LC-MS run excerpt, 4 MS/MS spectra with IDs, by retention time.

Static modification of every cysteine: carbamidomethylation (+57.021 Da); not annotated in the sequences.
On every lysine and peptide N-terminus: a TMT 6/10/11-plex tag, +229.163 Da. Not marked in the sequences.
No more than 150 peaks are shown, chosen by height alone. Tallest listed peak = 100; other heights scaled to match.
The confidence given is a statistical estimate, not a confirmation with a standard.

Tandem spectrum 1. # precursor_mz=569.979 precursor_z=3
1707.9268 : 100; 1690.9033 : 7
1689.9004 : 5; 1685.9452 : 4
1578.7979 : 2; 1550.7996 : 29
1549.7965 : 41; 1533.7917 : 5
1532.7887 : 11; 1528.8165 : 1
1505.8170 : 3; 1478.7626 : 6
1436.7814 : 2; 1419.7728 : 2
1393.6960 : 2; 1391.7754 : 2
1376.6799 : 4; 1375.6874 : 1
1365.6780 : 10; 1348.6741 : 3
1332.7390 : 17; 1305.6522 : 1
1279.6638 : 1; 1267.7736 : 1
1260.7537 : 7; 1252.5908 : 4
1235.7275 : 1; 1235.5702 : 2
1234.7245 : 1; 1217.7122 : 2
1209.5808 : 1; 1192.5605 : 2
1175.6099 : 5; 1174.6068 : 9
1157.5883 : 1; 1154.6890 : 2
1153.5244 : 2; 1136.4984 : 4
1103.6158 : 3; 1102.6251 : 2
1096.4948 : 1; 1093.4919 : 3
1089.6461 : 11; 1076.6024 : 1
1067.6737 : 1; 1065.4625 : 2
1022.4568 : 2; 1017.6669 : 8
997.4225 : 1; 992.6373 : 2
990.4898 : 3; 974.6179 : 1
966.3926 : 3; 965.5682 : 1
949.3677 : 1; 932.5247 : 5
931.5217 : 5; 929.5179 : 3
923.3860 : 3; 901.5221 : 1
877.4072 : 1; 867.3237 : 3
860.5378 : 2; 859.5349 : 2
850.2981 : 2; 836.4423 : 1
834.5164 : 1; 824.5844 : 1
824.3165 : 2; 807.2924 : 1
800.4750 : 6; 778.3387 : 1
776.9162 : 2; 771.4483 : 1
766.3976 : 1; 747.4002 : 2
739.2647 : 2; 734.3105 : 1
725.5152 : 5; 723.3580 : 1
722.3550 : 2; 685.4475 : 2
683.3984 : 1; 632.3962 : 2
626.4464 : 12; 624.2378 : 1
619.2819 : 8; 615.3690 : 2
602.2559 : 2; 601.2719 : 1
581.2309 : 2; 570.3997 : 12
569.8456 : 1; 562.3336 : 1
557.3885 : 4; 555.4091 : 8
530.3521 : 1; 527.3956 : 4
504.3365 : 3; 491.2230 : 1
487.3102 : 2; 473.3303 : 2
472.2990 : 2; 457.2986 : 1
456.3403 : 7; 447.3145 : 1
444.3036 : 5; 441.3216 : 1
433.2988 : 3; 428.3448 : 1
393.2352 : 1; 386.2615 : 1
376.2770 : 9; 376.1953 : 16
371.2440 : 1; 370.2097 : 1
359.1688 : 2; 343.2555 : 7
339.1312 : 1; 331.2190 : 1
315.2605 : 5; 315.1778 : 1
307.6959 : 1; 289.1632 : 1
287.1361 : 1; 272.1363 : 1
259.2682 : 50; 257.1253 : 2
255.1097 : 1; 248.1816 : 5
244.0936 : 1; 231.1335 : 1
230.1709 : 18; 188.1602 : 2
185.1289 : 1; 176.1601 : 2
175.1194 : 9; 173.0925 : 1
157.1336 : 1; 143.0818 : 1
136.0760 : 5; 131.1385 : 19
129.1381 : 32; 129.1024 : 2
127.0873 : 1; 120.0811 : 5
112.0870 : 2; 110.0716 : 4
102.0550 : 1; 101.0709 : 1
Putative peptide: LIVAVVQDQDSNR, carrying a sodium ion in place of a proton (+21.982 Da) at an undetermined site, highly likely
Peak identities:
  101.0709 imm. Q
  112.0870 imm. R-17
  129.1381 reporter ion
  131.1385 reporter ion
  175.1194 y1
  230.1709 whole tag
  272.1363 y2-17
  289.1632 y2
  315.2605 a1
  343.2555 b1
  359.1688 y3-17
  376.1953 y3
  428.3448 a2
  456.3403 b2
  491.2230 y4
  555.4091 b3
  601.2719 y5-18
  602.2559 y5-17
  619.2819 y5
  626.4464 b4
  725.5152 b5
  739.2647 y6-17
  824.5844 b6
  867.3237 y7-17
  966.3926 y8-17
  1065.4625 y9-17
  1089.6461 b8
  1136.4984 y10-17
  1153.5244 y10
  1217.7122 b9
  1235.5702 y11-17
  1252.5908 y11
  1332.7390 b10
  1365.6780 y12
  1391.7754 a11
  1419.7728 b11
  1707.9268 p

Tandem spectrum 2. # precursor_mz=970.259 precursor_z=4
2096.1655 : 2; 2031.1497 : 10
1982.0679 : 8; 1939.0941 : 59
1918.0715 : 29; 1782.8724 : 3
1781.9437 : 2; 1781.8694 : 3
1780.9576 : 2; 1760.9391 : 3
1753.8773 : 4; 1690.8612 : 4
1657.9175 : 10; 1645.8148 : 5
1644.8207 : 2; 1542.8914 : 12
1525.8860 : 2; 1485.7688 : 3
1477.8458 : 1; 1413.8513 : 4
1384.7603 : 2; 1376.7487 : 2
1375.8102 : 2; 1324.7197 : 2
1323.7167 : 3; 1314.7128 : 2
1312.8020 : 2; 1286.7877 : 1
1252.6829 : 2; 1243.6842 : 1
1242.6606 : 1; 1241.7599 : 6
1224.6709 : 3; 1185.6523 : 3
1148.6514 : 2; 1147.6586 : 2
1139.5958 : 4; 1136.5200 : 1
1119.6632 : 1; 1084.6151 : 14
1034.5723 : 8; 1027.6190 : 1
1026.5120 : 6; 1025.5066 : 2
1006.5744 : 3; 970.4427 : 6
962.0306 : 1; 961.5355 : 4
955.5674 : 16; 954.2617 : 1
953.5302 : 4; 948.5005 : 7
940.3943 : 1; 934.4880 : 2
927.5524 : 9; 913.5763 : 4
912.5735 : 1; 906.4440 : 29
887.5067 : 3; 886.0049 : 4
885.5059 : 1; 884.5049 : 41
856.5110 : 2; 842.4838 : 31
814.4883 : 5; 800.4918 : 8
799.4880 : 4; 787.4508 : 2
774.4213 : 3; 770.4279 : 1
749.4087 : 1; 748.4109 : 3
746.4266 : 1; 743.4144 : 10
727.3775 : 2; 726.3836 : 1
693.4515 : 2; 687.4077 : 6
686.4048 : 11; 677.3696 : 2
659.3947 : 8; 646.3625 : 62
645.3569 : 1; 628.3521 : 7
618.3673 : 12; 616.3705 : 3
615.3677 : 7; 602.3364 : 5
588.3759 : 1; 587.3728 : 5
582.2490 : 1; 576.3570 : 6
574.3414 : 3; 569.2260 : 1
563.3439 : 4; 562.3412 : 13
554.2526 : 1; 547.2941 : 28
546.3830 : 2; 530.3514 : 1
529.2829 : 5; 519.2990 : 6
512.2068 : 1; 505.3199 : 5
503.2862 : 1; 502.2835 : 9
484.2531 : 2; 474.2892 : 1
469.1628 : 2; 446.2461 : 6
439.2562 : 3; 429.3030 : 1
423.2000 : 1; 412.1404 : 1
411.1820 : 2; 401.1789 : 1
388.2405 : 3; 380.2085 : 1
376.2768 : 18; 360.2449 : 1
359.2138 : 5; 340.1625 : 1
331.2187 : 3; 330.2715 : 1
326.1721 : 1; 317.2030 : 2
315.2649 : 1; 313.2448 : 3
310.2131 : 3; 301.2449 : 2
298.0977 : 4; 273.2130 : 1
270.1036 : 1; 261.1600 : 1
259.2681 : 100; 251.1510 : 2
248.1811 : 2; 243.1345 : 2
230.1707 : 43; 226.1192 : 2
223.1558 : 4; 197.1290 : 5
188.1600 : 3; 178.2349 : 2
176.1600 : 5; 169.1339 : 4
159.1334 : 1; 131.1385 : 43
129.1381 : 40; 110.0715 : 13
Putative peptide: ESTVPVLETGAGNCHIFIDETAKPQM[Oxidation]AEK picked at isotope +2, highly likely / ESTVPVLETGAGN[Deamidated]CHIFIDETAKPQM[Oxidation]AEK picked at isotope +1, less likely
Deamidation and a 13C precursor both add about 1 Da.
Mods: oxidation on M26
Molecular formula: C160[13C]12H278N39[15N]3O54S2
Backbone bonds with an ion: 17 of 28
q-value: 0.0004
Residues whose order the peaks leave open: G10-C14, F17-E20, T21-K23, P24-M26
Peak identities for the leading candidate:
  110.0715 imm. H
  129.1381 reporter ion
  131.1385 reporter ion
  230.1707 whole tag
  310.2131 internal-PVL
  331.2187 a1
  359.2138 b1
  376.2768 y1
  411.1820 internal-CHI
  412.1404 internal-NCH
  439.2562 internal-PVLE
  446.2461 b2
  469.1628 internal-GNCH
  505.3199 y2
  519.2990 a3
  529.2829 b3-18
  530.3514 internal-TAK
  547.2941 b3
  576.3570 y3
  618.3673 a4
  628.3521 b4-18
  646.3625 b4
  659.3947 y4-64
  743.4144 b5
  787.4508 y5-64
  814.4883 a6
  842.4838 b6
  884.5049 y6-64
  885.5059 y6-64 13C
  948.5005 y6
  955.5674 b7
  1084.6151 b8
  1185.6523 b9
  1224.6709 b10-18
  1241.7599 y7-64
  1312.8020 y8-64
  1413.8513 y9-64
  1477.8458 y9
  1542.8914 y10-64
  1644.8207 b14
  1645.8148 b14 13C
  1657.9175 y11-64
  1753.8773 a15
  1781.8694 b15
  1782.8724 b15 13C
  1918.0715 y13-64
  1982.0679 y13
  2031.1497 y14-64

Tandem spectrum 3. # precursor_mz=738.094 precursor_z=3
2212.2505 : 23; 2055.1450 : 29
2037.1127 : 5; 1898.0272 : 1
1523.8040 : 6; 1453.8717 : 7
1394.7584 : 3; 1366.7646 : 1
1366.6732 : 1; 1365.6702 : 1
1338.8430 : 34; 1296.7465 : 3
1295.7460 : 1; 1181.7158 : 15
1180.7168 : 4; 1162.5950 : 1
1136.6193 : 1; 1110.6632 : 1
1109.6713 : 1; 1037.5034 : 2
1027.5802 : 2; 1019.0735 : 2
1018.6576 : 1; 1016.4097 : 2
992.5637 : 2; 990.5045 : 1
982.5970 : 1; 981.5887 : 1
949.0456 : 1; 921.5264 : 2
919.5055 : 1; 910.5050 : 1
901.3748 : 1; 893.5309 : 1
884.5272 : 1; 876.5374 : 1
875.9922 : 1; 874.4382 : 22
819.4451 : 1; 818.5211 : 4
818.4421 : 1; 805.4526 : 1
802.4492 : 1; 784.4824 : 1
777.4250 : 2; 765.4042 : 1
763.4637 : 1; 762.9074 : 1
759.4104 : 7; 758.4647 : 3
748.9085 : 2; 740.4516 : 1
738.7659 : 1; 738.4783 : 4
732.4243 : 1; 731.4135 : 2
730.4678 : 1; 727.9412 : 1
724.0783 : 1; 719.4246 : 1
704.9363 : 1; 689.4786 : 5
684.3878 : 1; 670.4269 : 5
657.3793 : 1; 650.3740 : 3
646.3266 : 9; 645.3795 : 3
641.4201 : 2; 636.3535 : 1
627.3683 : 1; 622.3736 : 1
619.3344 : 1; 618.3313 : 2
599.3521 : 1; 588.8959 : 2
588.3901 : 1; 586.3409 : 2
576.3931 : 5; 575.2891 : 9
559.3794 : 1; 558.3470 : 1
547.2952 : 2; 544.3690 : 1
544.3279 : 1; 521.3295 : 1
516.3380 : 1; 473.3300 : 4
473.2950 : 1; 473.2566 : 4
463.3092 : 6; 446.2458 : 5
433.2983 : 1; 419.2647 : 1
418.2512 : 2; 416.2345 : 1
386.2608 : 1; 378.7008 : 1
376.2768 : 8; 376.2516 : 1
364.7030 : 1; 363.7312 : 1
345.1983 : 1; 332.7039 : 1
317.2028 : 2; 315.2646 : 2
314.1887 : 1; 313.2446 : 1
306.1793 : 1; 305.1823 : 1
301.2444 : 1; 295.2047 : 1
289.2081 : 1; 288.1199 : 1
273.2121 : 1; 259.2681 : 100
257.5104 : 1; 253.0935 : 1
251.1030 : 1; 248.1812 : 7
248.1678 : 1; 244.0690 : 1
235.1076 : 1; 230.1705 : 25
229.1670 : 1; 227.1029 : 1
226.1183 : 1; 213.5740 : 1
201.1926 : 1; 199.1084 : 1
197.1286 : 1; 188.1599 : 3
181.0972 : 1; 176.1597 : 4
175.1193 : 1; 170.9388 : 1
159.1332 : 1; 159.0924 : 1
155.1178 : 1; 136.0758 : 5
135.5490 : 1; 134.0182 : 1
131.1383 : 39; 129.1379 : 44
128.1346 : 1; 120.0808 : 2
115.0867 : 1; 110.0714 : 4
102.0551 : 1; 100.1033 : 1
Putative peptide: SEEALN[Deamidated]YKEILSK, almost certain
Mods: deamidation on N6
Molecular formula: C91[13C]12H169N18[15N]3O31
Backbone bonds with an ion: 12 of 12
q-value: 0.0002
Residues whose order the peaks leave open: none
Peak identities:
  102.0551 imm. E
  128.1346 reporter ion
  129.1379 reporter ion
  131.1383 reporter ion
  136.0758 imm. Y
  230.1705 whole tag
  289.2081 a1
  317.2028 b1
  376.2768 y1
  418.2512 a2
  446.2458 b2
  463.3092 y2
  547.2952 a3
  575.2891 b3
  576.3931 y3
  588.3901 y6^2+
  618.3313 a4
  619.3344 a4 13C
  636.3535 internal-N[Deamidated]YK
  646.3266 b4
  650.3740 internal-YKE
  689.4786 y4
  731.4135 a5
  759.4104 b5
  765.4042 internal-N[Deamidated]YKE
  818.5211 y5
  874.4382 b6
  1037.5034 b7
  1338.8430 y7
  1366.7646 a8
  1394.7584 b8
  1453.8717 y8
  1523.8040 b9

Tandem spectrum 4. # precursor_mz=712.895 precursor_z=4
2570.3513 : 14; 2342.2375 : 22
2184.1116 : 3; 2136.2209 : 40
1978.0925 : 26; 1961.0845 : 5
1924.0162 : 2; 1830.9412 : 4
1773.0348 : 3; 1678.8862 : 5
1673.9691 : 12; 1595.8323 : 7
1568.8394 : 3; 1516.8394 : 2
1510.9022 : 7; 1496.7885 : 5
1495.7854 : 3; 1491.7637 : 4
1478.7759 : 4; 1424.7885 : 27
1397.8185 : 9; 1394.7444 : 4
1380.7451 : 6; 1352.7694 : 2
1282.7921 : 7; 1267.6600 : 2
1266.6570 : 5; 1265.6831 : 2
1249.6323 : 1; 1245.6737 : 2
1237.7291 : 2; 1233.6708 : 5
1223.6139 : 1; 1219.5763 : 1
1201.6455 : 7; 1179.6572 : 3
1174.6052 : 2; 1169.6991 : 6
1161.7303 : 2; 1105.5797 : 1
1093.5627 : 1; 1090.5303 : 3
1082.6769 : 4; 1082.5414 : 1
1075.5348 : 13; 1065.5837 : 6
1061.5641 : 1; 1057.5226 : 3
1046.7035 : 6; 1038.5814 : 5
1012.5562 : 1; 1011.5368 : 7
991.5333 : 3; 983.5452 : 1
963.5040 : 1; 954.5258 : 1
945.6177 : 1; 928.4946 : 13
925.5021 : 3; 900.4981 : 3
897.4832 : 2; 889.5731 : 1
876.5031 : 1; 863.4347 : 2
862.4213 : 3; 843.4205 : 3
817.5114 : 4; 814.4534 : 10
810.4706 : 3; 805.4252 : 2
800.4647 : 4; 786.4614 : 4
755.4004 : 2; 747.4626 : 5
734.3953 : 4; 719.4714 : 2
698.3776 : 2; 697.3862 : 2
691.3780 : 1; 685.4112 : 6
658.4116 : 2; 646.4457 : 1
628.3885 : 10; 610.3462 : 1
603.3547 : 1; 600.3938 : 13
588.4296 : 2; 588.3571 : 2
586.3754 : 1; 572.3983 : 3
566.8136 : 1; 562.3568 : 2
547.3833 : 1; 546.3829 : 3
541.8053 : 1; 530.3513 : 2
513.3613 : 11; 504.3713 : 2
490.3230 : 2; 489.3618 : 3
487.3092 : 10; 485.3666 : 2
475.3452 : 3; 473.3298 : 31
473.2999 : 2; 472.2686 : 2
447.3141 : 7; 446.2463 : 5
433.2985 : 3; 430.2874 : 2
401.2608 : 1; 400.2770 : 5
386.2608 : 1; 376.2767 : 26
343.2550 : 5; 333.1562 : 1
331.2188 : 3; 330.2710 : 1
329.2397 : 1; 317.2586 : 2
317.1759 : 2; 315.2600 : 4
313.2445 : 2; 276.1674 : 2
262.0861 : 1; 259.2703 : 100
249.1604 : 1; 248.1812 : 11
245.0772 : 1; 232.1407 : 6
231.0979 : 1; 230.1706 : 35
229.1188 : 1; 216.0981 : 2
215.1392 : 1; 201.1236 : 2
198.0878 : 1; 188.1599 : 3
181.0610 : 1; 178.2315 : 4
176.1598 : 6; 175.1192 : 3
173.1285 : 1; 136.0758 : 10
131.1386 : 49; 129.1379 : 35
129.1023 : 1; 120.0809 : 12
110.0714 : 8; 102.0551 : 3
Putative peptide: LGIN[Deamidated]GENM[Oxidation]VYLDLSHKDPK picked at isotope +1, highly likely
Mods: deamidation on N4 and oxidation on M8
Molecular formula: C118[13C]12H210N27[15N]3O38S
Backbone bonds with an ion: 18 of 18
Residues whose order the peaks leave open: none
Peak identities:
  102.0551 imm. E
  110.0714 imm. H
  129.1379 reporter ion
  131.1386 reporter ion
  136.0758 imm. Y
  230.1706 whole tag
  315.2600 a1
  343.2550 b1
  376.2767 y1
  400.2770 b2
  473.3298 y2
  485.3666 a3
  513.3613 b3
  588.3571 y3
  600.3938 a4
  628.3885 b4
  685.4112 b5
  697.3862 internal-SHKD
  786.4614 a6
  814.4534 b6
  900.4981 a7
  928.4946 b7
  945.6177 y4
  1011.5368 b8-64
  1057.5226 b8-18
  1075.5348 b8
  1082.6769 y5
  1169.6991 y6
  1174.6052 b9
  1282.7921 y7
  1397.8185 y8
  1510.9022 y9
  1673.9691 y10
  1773.0348 y11

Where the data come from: This one is from Bacillus subtilis PY79. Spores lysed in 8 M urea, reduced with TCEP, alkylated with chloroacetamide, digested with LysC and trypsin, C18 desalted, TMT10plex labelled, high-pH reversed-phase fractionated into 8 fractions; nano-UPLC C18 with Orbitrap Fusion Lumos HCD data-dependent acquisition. For digestion, trypsin was used.